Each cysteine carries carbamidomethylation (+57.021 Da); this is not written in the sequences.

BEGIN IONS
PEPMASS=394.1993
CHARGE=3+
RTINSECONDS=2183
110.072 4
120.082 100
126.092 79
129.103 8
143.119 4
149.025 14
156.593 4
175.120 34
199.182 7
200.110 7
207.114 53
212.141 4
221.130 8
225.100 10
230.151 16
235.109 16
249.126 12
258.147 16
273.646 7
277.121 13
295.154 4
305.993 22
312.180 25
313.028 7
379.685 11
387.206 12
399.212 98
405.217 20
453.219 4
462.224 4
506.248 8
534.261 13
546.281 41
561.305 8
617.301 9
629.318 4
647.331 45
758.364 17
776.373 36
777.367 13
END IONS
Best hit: [Acetyl]-KSFETFSHR, probability 90% or K[Acetyl]SFETFSHR, probability 5%
Positional isomers that this scan does not fully resolve.
Formula: C53H77N15O16; Precursor mass error: +7.4 ppm; Explained intensity: 79%; Cleavages seen: 7 of 8; Protein match: Aldehyde dehydrogenase, dimeric NADP-preferring (ALDH3A1, P30838); Protein positions: 417-425; Species: Homo sapiens; Observed mass: 1179.576 Da
Labelled peaks, assuming the first:
mz,ion
175.120,y(1)
312.180,y(2)
156.593,y(2)^2
399.212,y(3)
200.110,y(3)^2
546.281,y(4)
273.646,y(4)^2
647.331,y(5)
776.373,y(6)
462.224,y(7)^2
258.147,b(2)
405.217,b(3)
534.261,b(4)
295.154,y(2)-NH3
629.318,y(5)-H2O
758.364,y(6)-H2O
379.685,y(6)-H2O^2
453.219,y(7)-H2O^2
387.206,b(3)-H2O
617.301,b(5)-H2O
143.119,a(1)
230.151,a(2)
207.114,internal SF-CO
221.130,internal TF-CO
225.100,internal SH
235.109,internal SF
249.126,internal TF
277.121,internal FE
110.072,immonium H
120.082,immonium F

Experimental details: Sample source (organism): Homo sapiens. Protein cleavage by trypsin. Spectra were acquired by HCD fragmentation.